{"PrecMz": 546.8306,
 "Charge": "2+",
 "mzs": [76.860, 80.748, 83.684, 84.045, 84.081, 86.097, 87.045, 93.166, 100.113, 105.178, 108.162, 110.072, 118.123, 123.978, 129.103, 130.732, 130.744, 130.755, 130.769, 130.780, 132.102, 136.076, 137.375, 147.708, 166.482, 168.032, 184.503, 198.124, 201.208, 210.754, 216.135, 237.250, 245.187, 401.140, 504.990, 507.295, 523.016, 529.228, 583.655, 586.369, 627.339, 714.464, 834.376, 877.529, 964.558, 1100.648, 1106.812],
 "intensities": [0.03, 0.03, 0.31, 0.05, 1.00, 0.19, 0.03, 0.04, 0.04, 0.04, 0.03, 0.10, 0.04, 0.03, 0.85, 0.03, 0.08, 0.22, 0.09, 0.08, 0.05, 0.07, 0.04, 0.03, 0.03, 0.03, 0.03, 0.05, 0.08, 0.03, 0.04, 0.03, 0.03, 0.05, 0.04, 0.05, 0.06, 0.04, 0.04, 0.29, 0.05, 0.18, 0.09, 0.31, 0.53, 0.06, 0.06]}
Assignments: 132.102 (y1 +I) | 245.187 (y2 +I) | 586.369 (y5 +GRQ) | 714.464 (y6 +K) | 877.529 (y7 +Y) | 964.558 (y8 +S) | 216.135 (b2 +KS) | 507.295 (b4 +YK) | 198.124 (b2-H2O) | 84.045 (Q-NH3 immonium) | 84.081 (K-NH3 immonium) | 86.097 (L/I immonium) | 136.076 (Y immonium)
Potential peptides:
1. KSYKGRQII	99%
Modifications: none | Calculated monoisotopic mass: 1091.6451 Da | Intensity explained: 50% | Bond coverage: 6 of 8 | Taxon: Homo sapiens

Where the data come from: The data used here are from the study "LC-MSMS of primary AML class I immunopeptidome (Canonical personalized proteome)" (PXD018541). Sample source (organism): Homo sapiens. Experimental condition: material: leukemic blasts; clinical group: acute myeloid leukemia; extract: MHC class I peptides. The peptides were analyzed without enzymatic digestion. For these measurements the instrument was Q Exactive HF.